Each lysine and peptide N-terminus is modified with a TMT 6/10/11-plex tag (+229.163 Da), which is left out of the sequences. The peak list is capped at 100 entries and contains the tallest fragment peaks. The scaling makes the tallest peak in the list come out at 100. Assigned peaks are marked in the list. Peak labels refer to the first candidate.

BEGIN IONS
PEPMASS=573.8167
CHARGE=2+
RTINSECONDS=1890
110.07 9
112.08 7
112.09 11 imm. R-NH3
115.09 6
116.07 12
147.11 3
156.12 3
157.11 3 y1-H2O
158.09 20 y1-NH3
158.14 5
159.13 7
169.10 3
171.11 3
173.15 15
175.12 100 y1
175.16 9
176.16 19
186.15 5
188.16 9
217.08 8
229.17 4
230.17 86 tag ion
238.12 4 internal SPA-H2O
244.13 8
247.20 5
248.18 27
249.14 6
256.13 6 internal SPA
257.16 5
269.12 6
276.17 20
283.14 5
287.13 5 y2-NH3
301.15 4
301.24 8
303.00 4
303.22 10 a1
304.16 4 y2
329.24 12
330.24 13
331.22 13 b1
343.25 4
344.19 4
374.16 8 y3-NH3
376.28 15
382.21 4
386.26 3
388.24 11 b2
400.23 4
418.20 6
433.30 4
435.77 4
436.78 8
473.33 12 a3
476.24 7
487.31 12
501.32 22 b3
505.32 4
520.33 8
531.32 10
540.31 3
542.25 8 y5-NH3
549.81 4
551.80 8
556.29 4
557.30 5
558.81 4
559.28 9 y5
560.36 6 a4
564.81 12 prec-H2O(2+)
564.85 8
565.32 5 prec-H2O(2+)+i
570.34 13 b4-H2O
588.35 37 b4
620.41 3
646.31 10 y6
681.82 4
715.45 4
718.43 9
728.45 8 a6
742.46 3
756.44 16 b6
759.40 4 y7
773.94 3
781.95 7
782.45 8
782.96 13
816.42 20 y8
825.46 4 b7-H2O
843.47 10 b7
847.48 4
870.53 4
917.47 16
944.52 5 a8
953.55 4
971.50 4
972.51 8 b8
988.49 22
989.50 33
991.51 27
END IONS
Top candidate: TGLSPASER, firm, 99%
PTMs: only the fixed ones; Chemical formula: C45[13C]4H84N13[15N]O17; Theoretical neutral mass: 1145.6243 Da; Precursor error: -4.8 ppm; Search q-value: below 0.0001

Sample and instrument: Material from Equus caballus was analysed. The sample: strain: Warmblood; material: gluteus medius muscle; mixed groups: myofibrillar myopathy and control horses in one TMT10 set; extract: RIPA buffer protein extract, tryptic peptides. Protease: trypsin. Tandem mass spectra were obtained on Q Exactive HF.